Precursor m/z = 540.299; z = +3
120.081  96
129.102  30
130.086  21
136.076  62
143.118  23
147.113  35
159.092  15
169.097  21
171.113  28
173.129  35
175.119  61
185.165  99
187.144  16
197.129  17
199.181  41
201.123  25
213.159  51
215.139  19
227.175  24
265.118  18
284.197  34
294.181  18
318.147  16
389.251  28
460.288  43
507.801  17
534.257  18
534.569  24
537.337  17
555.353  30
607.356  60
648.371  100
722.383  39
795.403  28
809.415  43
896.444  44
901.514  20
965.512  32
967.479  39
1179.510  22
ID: IVATLGPASSDFATIR - firm, 99%
PTMs: none
Calculated mass: 1617.8726 Da
Cleavages seen: 11 of 15
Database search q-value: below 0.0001
From protein: Pyruvate kinase (Pden_2276, A1B4C4)
Protein positions: 9-24
Organism: Paracoccus denitrificans
Residues the ladder does not order: I1-V2, T4-G6, T14-I15
Annotation: 175.119 -> y1+, 389.251 -> y3+, 460.288 -> y4+, 607.356 -> y5+, 722.383 -> y6+, 809.415 -> y7+, 896.444 -> y8+, 967.479 -> y9+, 213.159 -> b2+, 284.197 -> b3+, 555.353 -> b6+, 537.337 -> b6-H2O+, 185.165 -> a2+, 143.118 -> int. VA-CO, 169.097 -> int. PA, 171.113 -> int. VA, 187.144 -> int. TL-CO, 197.129 -> int. TL-H2O, 215.139 -> int. TL, 120.081 -> immonium F

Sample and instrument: The sample is from Paracoccus denitrificans SD1. Sample conditions: material: cells. Digestion of the proteins employed trypsin. Data were collected with HCD fragmentation on Orbitrap Exploris 480.